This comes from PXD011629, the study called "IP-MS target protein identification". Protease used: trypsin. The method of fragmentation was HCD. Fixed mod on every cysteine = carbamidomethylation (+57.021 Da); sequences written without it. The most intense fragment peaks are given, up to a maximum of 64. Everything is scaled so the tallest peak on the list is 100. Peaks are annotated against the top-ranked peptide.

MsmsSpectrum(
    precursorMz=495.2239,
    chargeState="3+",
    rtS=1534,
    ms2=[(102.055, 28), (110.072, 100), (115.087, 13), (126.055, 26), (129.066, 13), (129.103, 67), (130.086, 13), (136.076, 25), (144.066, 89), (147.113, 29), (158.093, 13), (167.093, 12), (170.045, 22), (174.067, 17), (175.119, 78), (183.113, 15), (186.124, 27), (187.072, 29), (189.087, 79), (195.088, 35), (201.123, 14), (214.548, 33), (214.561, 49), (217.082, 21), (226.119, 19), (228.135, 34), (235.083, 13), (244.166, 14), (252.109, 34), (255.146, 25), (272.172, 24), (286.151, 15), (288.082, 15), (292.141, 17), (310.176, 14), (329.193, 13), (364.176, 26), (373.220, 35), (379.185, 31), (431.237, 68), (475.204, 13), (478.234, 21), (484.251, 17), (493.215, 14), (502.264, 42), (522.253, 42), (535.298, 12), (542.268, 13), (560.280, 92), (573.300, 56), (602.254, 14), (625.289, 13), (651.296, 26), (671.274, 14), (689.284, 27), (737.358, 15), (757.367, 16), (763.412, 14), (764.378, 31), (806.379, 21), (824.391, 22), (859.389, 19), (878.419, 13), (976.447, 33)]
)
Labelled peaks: 102.055 = immonium E; 110.072 = immonium H; 158.093 = y1-NH3; 175.119 = y1; 189.087 = a2; 217.082 = b2; 252.109 = int(GHG); 255.146 = y2-NH3; 272.172 = y2; 292.141 = int(PGH); 373.220 = y3; 379.185 = y6-H2O 2+; 484.251 = y4-H2O; 493.215 = int(PGHGSG); 502.264 = y4; 573.300 = y5; 625.289 = y12-H2O 2+; 757.367 = y6-H2O; 976.447 = y9
Proposed sequence: DTPGHGSGW[Oxidation]AETPR, probability 60%; alternatively DTP[Oxidation]GHGSGWAETPR, probability 10%
Measured neutral mass: 1482.650 Da